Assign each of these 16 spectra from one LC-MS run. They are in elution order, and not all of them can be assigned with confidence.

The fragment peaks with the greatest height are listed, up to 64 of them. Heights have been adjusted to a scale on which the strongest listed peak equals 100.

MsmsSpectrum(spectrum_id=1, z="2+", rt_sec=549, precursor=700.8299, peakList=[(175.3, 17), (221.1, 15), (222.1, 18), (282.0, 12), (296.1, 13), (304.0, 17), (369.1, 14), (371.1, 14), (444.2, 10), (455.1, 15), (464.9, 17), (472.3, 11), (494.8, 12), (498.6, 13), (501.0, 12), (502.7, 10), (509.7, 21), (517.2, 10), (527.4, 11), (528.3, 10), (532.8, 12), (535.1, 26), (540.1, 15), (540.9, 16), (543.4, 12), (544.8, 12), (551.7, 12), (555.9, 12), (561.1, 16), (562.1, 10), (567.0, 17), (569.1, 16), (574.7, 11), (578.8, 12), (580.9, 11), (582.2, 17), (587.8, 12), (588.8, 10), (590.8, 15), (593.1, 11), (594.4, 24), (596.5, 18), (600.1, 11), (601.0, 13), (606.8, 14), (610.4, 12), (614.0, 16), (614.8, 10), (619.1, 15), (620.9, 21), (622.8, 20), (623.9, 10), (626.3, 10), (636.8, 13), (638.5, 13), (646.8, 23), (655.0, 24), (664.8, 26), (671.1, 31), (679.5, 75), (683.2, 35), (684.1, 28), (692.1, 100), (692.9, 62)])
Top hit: no confident match
Precursor neutral mass: 1399.645 Da

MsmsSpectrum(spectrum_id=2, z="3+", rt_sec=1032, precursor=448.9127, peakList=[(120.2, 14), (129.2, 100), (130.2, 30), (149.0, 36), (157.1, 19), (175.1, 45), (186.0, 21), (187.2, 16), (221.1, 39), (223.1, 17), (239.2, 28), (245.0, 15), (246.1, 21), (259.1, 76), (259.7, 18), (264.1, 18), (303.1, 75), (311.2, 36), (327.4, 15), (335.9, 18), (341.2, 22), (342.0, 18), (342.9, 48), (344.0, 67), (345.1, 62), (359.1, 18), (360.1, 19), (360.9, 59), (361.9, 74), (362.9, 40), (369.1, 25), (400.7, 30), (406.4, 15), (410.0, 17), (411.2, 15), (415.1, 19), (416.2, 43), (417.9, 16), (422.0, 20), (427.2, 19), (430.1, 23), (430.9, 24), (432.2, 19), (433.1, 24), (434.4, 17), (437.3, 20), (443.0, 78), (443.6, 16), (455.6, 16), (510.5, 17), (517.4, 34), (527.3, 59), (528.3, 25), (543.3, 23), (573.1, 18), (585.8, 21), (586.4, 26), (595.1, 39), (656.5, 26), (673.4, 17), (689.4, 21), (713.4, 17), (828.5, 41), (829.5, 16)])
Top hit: [Carbamidomethyl]-VRVDEGDTIKR
Chance of being right: 65%
Precursor neutral mass: 1343.716 Da
Annotated peaks: 129.2 a1, 175.1 y1, 303.1 y2, 410.0 y7++, 415.1 b7++, 416.2 y3, 443.0 prec-H2O+++, 517.4 y4, 527.3 b4, 528.3 b4 iso1, 585.8 b10++ or y10-H2O++, 595.1 y10++, 656.5 b5, 689.4 y6, 713.4 b6, 828.5 b7, 829.5 b7 iso1

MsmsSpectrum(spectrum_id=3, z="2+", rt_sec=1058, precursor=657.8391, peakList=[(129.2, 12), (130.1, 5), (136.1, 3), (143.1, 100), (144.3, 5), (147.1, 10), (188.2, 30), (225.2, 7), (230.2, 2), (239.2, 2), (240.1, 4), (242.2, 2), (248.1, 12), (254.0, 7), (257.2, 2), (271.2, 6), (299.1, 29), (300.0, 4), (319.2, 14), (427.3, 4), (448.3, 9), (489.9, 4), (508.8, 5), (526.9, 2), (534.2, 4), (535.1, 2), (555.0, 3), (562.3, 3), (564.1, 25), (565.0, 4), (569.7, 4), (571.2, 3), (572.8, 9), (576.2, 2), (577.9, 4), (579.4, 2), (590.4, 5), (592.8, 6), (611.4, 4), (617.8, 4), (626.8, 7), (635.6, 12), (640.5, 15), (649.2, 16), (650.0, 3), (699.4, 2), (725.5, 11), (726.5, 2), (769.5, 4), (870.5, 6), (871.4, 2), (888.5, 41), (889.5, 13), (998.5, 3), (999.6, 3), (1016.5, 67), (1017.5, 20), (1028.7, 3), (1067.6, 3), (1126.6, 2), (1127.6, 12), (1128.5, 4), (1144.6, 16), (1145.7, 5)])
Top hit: [Carbamidomethyl]-IQKYNYEATK
Chance of being right: 85%
Modified residues: carbamidomethylation on the N-terminus; Molecular formula: C59H91N15O19; Calculated monoisotopic mass: 1313.6616 Da; Error: +1.6 ppm; Precursor neutral mass: 1313.664 Da; Stretches of unproven order: none
Annotated peaks: 129.2 y1-H2O, 136.1 Imm-Y, 143.1 a1, 147.1 y1, 230.2 y2-H2O, 248.1 y2, 271.2 a2, 299.1 b2, 319.2 y3, 427.3 b3, 448.3 y4, 508.8 y8++, 562.3 a4, 564.1 y9-H2O++, 572.8 y9++, 590.4 b4, 611.4 y5, 725.5 y6, 726.5 y6 iso1, 870.5 y7-H2O, 888.5 y7, 889.5 y7 iso1, 998.5 y8-H2O, 999.6 y8-NH3, 1016.5 y8, 1017.5 y8 iso1, 1067.6 b8, 1126.6 y9-H2O, 1127.6 y9-NH3, 1128.5 y9-NH3 iso1, 1144.6 y9, 1145.7 y9 iso1

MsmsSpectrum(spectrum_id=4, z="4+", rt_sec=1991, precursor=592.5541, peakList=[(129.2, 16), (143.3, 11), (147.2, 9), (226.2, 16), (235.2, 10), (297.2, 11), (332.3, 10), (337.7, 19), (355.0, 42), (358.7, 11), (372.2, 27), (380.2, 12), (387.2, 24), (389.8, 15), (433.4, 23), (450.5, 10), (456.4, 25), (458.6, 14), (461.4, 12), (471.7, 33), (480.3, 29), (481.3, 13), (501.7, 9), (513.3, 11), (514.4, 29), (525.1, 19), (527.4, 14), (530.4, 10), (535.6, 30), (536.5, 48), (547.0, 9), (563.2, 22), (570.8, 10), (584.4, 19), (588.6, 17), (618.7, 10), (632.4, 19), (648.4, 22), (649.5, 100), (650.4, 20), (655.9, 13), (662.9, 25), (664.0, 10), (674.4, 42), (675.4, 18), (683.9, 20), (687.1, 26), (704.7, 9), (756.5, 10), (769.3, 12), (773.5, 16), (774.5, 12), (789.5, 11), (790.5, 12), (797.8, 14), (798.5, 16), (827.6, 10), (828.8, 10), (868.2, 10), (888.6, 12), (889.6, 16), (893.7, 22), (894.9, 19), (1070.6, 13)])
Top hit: [Carbamyl]-GAAHPHEAQQPQALDVGSLNRK
Chance of being right: 70%
Precursor neutral mass: 2366.187 Da
Annotated peaks: 147.2 y1, 337.7 y6++, 372.2 b7++, 380.2 b4, 471.7 b9++, 530.4 y4, 535.6 b10++, 584.4 b11++ or b17+++, 648.4 b12++, 649.5 y12++, 674.4 y6, 675.4 y6 iso1, 683.9 b13++, 773.5 y7, 797.8 b15++, 888.6 y8, 1070.6 b10

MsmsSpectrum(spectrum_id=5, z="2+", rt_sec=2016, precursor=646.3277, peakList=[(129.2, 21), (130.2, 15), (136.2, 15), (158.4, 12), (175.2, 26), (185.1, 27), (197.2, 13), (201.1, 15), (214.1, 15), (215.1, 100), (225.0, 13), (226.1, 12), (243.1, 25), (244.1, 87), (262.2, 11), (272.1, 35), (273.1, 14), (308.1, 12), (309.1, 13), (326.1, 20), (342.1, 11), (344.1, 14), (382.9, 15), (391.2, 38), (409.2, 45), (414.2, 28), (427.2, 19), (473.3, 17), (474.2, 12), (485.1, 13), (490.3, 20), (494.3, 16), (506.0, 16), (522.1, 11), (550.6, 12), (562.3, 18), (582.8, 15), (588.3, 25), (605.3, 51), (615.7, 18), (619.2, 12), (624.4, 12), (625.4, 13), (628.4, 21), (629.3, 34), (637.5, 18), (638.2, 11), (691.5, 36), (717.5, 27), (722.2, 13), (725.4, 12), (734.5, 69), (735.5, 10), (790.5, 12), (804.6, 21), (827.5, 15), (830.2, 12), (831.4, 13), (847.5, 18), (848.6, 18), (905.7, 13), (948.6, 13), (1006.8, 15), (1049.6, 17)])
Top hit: EITTLEDGSK[Carbamyl]R
Chance of being right: 90%
Modified residues: carbamylation on K10; Molecular formula: C52H90N16O22; Calculated monoisotopic mass: 1290.6416 Da; Error: -0.6 ppm; Precursor neutral mass: 1290.641 Da; Stretches of unproven order: E1-I2, G8-K10
Annotated peaks: 175.2 y1, 215.1 a2, 243.1 b2, 344.1 b3, 427.2 b4-H2O, 473.3 y4-NH3, 490.3 y4, 588.3 y5-NH3, 605.3 y5, 637.5 prec-H2O++, 734.5 y6, 735.5 y6 iso1, 847.5 y7, 948.6 y8, 1049.6 y9

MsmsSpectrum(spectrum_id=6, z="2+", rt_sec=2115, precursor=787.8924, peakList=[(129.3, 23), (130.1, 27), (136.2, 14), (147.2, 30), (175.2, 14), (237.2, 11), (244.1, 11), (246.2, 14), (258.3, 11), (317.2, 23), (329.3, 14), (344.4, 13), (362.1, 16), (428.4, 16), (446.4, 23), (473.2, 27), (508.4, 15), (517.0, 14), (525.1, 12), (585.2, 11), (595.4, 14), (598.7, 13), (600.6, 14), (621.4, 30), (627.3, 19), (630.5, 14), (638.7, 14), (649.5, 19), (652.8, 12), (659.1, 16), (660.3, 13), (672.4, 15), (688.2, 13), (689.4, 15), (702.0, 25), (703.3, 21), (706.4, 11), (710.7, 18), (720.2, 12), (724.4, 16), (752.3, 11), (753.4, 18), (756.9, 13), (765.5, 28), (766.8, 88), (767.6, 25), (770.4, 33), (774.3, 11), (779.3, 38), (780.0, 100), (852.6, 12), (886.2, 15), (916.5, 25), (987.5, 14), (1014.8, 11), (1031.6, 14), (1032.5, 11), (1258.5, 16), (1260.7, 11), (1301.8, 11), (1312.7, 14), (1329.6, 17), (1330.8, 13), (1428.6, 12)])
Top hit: [Carbamyl]-LTSQADARQDEAVK
Chance of being right: 85%
Modified residues: carbamylation on the N-terminus; Molecular formula: C63H107N21O26; Calculated monoisotopic mass: 1573.7696 Da; Error: +0.4 ppm; Precursor neutral mass: 1573.770 Da; Stretches of unproven order: L1-Q4, A7-R8, Q9-D10
Annotated peaks: 147.2 y1, 246.2 y2, 317.2 y3 or a3, 446.4 y4, 473.2 b4, 689.4 y6, 779.3 prec-H2O++, 916.5 y8, 1031.6 y9, 1032.5 y9 iso1, 1258.5 b11, 1329.6 b12, 1330.8 b12 iso1, 1428.6 b13

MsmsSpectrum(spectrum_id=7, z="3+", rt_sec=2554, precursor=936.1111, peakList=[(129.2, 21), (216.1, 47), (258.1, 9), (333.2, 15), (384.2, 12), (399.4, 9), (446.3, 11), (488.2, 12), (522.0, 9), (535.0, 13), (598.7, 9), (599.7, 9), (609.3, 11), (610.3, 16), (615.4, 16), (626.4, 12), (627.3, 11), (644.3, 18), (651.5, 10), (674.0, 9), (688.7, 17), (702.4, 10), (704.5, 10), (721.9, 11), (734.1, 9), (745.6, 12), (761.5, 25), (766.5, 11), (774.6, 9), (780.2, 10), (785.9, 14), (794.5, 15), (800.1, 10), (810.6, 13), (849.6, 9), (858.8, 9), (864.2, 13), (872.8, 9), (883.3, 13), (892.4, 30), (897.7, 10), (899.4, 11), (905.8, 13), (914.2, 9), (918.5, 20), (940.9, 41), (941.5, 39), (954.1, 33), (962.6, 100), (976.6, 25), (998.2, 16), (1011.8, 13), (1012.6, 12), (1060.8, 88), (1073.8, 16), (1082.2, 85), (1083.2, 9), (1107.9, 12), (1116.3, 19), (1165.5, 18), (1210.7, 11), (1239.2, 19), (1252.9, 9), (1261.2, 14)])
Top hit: unknown
Precursor neutral mass: 2805.311 Da

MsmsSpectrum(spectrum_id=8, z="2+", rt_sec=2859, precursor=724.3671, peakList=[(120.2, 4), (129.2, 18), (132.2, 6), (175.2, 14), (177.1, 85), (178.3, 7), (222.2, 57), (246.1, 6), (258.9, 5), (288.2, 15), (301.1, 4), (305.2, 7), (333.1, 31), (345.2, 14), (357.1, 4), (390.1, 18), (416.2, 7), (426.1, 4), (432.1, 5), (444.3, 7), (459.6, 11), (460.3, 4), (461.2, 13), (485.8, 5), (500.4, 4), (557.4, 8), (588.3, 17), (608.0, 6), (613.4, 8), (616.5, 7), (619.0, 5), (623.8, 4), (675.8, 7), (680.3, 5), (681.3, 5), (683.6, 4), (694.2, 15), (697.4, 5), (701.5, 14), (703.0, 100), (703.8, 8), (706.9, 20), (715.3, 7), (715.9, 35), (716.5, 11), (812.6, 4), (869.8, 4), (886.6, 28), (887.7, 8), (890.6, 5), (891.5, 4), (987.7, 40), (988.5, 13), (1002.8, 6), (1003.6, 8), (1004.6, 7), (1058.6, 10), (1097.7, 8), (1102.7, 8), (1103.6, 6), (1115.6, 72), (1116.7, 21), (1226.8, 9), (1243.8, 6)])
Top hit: [Carbamidomethyl]-FQGATGQLENVAR
Chance of being right: 90%
Modified residues: carbamidomethylation on the N-terminus; Molecular formula: C61H98N20O21; Calculated monoisotopic mass: 1446.7215 Da; Error: -1.3 ppm; Precursor neutral mass: 1446.720 Da; Stretches of unproven order: G6-Q7, E9-N10
Annotated peaks: 120.2 Imm-F, 175.2 y1, 177.1 a1, 246.1 y2, 305.2 a2, 333.1 b2, 345.2 y3, 390.1 b3, 444.3 b4-NH3, 461.2 b4, 588.3 y5, 683.6 y6-H2O, 701.5 y6, 812.6 y7-NH3, 886.6 y8, 887.7 y8 iso1, 987.7 y9, 988.5 y9 iso1, 1058.6 y10, 1097.7 y11-H2O, 1115.6 y11, 1116.7 y11 iso1, 1226.8 y12-NH3, 1243.8 y12

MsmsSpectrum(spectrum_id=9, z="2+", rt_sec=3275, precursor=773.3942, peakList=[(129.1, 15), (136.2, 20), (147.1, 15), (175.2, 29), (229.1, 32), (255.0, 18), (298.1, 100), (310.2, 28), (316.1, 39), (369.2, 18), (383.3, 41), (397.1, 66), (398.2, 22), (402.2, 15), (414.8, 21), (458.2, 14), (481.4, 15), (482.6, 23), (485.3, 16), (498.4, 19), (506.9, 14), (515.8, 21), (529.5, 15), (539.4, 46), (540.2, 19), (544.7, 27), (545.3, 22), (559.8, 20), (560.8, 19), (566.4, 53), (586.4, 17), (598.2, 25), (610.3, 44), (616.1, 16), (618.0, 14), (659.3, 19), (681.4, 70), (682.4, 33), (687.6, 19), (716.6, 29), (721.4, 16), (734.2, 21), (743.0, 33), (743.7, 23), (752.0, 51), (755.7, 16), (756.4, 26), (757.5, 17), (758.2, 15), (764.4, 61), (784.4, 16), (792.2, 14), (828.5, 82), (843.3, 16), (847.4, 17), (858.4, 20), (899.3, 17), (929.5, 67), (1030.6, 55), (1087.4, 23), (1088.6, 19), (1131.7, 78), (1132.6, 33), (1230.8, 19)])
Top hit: [Carbamyl]-AGGSVTTTFAAGVAHR
Chance of being right: 90%
Modified residues: carbamylation on the N-terminus; Molecular formula: C65H104N22O22; Calculated monoisotopic mass: 1544.7696 Da; Error: +2.8 ppm; Precursor neutral mass: 1544.774 Da; Stretches of unproven order: G12-V13, A14-H15
Annotated peaks: 175.2 y1, 229.1 b3, 298.1 b4-H2O, 316.1 b4, 383.3 y3, 414.8 y8++, 515.8 y10++, 539.4 y5, 540.2 y5 iso1, 566.4 y11++, 610.3 y6, 616.1 y12++, 681.4 y7, 682.4 y7 iso1, 716.6 y15++, 764.4 prec-H2O++, 828.5 y8, 847.4 b9-H2O, 929.5 y9, 1030.6 y10, 1131.7 y11, 1132.6 y11 iso1, 1230.8 y12

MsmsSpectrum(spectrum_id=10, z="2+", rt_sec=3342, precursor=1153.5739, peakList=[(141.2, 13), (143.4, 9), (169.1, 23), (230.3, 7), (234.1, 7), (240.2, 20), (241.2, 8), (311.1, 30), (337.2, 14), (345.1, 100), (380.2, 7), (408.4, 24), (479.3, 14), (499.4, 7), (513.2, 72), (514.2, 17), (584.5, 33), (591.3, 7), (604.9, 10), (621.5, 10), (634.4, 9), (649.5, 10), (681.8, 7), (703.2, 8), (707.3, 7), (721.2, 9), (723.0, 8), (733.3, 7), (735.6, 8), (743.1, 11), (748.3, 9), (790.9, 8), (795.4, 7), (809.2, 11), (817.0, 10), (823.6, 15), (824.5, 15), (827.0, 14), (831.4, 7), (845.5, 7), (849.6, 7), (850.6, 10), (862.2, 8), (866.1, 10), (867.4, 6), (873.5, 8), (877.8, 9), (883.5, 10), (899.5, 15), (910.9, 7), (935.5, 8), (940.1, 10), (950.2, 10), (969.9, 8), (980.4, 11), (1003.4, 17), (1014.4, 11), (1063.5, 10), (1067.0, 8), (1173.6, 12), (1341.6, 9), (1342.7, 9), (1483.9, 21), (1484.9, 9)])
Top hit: [Carbamidomethyl]-RPGMPSFSQQPAAAPAAAPAPAAS
Chance of being right: 35%
Precursor neutral mass: 2305.133 Da
Annotated peaks: 230.3 y3-H2O, 311.1 b2, 345.1 y4, 499.4 b4, 513.2 y6, 514.2 y6 iso1, 584.5 y7, 790.9 b15++, 823.6 y10, 862.2 b17++, 899.5 b8-H2O, 1173.6 b10, 1341.6 b12, 1342.7 b12 iso1, 1483.9 b14, 1484.9 b14 iso1

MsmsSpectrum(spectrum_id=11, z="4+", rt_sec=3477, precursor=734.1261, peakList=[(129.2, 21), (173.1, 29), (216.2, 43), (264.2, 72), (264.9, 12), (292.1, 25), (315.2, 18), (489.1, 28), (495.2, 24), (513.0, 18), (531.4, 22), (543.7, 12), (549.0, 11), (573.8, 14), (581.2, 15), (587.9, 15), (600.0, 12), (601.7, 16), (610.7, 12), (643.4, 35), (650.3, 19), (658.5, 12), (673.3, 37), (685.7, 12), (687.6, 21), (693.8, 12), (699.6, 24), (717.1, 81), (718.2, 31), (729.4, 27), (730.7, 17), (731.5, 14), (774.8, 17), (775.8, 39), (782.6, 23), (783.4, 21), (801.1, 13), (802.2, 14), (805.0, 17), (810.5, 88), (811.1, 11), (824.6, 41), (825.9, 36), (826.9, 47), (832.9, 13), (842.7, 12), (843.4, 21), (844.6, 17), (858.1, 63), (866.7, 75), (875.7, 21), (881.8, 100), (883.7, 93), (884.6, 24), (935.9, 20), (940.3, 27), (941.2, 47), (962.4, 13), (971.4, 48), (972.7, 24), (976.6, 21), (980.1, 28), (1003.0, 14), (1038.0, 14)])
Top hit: [Carbamidomethyl]-AYATGPDKDLLLASDFNIKNPHYGQK
Chance of being right: 35%
Precursor neutral mass: 2932.475 Da
Annotated peaks: 129.2 b1 or y1-H2O, 264.2 a2, 292.1 b2, 315.2 y3-NH3, 495.2 y4, 600.0 y10++, 658.5 b12++, 673.3 y11++, 693.8 b13++, 729.4 y6, 774.8 y13++, 843.4 y7, 858.1 y23+++, 866.7 y15++, 881.8 y24+++, 971.4 y8, 976.6 b9

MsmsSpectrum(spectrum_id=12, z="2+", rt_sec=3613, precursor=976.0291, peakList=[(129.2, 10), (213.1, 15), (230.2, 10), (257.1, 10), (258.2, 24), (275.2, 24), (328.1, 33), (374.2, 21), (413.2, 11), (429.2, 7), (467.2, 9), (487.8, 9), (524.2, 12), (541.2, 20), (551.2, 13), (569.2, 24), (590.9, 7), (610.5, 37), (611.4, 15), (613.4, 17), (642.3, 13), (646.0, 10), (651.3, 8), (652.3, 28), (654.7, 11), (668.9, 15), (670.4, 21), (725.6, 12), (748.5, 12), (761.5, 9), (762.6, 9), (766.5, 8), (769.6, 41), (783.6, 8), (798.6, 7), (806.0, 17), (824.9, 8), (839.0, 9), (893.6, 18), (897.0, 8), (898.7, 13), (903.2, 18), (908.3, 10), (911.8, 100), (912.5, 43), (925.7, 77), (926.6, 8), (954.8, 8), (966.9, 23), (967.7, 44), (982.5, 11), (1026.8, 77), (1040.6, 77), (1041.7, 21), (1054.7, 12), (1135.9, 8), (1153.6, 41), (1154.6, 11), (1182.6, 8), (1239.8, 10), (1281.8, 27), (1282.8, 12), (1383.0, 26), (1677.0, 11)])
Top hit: GAPDDLTKLN[Deamidated]GVGPQLVQK
Chance of being right: 98%
Modified residues: deamidation on N10; Molecular formula: C85H143N23O29; Calculated monoisotopic mass: 1950.0422 Da; Error: +0.7 ppm; Precursor neutral mass: 1950.044 Da; Stretches of unproven order: G1-D4, G11-V12, P14-L16, Q18-K19
Annotated peaks: 129.2 b2 or y1-H2O, 257.1 y2-H2O, 258.2 y2-NH3, 275.2 y2, 374.2 y3, 541.2 a6, 551.2 b6-H2O, 569.2 b6, 642.3 a7, 652.3 b7-H2O, 670.4 b7, 748.5 y14++, 769.6 y7, 798.6 b8, 806.0 y15++, 893.6 b9-H2O, 903.2 b18++ or y17-H2O++, 911.8 b9 or y17++, 925.7 y9, 926.6 y9 iso1, 1026.8 b10, 1040.6 y10, 1041.7 y10 iso1, 1153.6 y11, 1154.6 y11 iso1, 1182.6 b12, 1239.8 b13, 1281.8 y12, 1282.8 y12 iso1, 1383.0 y13, 1677.0 b17

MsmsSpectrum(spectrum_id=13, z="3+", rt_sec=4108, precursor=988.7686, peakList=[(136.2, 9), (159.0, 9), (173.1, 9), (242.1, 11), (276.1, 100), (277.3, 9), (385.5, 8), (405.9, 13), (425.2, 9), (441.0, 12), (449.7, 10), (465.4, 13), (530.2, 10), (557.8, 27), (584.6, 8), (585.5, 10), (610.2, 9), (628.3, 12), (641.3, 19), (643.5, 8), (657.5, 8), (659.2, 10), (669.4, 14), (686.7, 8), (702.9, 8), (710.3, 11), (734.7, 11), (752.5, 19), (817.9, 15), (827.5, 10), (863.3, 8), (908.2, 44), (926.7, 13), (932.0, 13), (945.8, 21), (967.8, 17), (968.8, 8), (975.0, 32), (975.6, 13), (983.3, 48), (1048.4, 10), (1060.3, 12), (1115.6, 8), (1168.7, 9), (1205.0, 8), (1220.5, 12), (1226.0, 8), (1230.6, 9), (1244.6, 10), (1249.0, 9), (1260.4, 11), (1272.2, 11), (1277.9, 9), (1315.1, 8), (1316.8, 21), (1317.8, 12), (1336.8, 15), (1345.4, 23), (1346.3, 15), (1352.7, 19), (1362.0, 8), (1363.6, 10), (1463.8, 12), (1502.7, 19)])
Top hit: [Carbamyl]-EAPAGSPERDFYVWSDTDEKYSDTR
Chance of being right: 35%
Precursor neutral mass: 2963.284 Da
Annotated peaks: 136.2 Imm-Y, 159.0 Imm-W, 173.1 b1, 276.1 y2, 385.5 y6++, 557.8 y9++, 641.3 y5, 908.2 y23+++, 1205.0 y19++, 1249.0 y20++, 1316.8 y11, 1317.8 y11 iso1, 1345.4 b23++, 1363.6 b12, 1502.7 y12

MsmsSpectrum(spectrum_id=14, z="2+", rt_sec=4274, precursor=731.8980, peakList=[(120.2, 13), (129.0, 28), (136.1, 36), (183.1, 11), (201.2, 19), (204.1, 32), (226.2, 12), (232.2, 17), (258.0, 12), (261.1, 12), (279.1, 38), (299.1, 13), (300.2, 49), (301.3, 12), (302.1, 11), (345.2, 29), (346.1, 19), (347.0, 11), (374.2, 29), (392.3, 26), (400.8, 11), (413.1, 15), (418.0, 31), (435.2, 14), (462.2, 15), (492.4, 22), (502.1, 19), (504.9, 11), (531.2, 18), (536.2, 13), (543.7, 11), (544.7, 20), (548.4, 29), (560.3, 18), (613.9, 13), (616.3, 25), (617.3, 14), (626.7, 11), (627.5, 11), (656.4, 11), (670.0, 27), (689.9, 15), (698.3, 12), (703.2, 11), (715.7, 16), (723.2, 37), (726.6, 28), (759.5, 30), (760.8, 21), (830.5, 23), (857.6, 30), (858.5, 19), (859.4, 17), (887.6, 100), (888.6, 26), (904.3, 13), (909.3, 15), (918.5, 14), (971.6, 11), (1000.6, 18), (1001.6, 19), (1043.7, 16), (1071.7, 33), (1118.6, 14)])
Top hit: YN[Deamidated]LALGAGLSQVAGK
Chance of being right: 98%
Modified residues: deamidation on N2; Molecular formula: C65H107N17O21; Calculated monoisotopic mass: 1461.7827 Da; Error: -0.9 ppm; Precursor neutral mass: 1461.781 Da; Stretches of unproven order: Y1-N2, G8-A13, G14-K15
Annotated peaks: 204.1 y2, 261.1 b2-H2O, 279.1 b2, 374.2 y4 or b3-H2O, 392.3 b3, 548.4 a5, 616.3 b6-NH3, 723.2 prec-H2O++, 759.5 y8, 830.5 y9, 887.6 y10, 888.6 y10 iso1, 1000.6 y11, 1071.7 y12

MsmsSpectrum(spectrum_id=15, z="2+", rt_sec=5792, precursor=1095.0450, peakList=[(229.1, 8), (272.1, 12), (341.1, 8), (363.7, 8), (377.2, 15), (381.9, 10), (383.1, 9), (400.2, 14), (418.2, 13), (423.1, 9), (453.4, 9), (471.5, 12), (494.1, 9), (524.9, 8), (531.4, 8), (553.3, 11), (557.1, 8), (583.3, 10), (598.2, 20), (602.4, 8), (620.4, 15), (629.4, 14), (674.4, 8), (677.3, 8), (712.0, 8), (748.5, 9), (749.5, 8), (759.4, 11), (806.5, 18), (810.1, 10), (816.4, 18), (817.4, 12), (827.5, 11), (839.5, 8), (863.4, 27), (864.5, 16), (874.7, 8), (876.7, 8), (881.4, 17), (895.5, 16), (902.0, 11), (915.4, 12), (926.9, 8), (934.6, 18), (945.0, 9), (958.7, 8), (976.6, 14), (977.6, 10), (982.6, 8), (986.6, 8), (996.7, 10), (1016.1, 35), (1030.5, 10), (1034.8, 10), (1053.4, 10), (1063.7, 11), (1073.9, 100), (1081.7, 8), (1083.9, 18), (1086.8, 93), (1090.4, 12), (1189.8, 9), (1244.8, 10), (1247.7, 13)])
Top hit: [Carbamyl]-DLQAENLDALEKGFANLER
Chance of being right: 85%
Modified residues: carbamylation on the N-terminus; Molecular formula: C93H149N27O34; Calculated monoisotopic mass: 2188.0760 Da; Error: -0.3 ppm; Precursor neutral mass: 2188.075 Da; Stretches of unproven order: E5-L7, A9-L10, G13-F14, N16-R19
Annotated peaks: 272.1 b2, 383.1 b3-NH3, 400.2 b3, 453.4 b4-H2O, 471.5 b4, 531.4 y4, 583.3 b5-NH3, 602.4 y5, 712.0 b13-H2O++, 806.5 y7, 827.5 b7, 934.6 y8, 1016.1 y18++, 1063.7 y9, 1247.7 y11

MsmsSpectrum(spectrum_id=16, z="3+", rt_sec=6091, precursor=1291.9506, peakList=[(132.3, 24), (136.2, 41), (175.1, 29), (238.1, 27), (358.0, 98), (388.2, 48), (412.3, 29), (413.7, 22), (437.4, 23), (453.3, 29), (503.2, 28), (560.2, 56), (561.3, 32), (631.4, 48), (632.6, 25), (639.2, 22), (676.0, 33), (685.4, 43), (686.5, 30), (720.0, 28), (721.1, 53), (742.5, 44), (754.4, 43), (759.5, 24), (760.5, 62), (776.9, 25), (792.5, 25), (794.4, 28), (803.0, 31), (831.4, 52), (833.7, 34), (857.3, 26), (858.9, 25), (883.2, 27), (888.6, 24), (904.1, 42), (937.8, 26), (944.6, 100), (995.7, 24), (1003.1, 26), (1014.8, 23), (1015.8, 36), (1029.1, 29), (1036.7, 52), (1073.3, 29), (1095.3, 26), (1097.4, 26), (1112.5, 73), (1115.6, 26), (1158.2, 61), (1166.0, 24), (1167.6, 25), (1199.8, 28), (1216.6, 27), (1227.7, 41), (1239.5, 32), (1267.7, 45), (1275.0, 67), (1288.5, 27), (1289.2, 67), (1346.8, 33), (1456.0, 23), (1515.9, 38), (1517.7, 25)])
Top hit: NQDIAPLRAEMEAIYSPSELEGLSDEALAEAGN[Deamidated]NVR
Chance of being right: 85%
Modified residues: deamidation on N33; Molecular formula: C163H261N45O62S; Calculated monoisotopic mass: 3872.8374 Da; Error: -1.9 ppm; Precursor neutral mass: 3872.830 Da; Stretches of unproven order: N1-D3, I4-P6, L7-M11, E12-I14, P17-L23, S24-E26, N34-V35
Annotated peaks: 136.2 Imm-Y, 175.1 y1, 358.0 b3, 388.2 y3, 453.3 b4-H2O, 503.2 y4, 560.2 y5, 631.4 y6, 632.6 y6 iso1, 639.2 b6, 760.5 y7, 776.9 b14++, 831.4 y8, 858.9 b15++, 944.6 y9, 1015.8 y10, 1036.7 y20++, 1239.5 b11, 1346.8 y13

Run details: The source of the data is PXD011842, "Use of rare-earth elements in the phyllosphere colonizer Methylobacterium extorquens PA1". Biological source: Methylorubrum extorquens PA1. Sample details: strain: PA1; material: bacterial cells. Digestion of the proteins employed trypsin. The measurements used Orbitrap Fusion as the mass spectrometer and HCD for fragmentation. Fragments were measured at unit resolution, so match them within 0.5 m/z.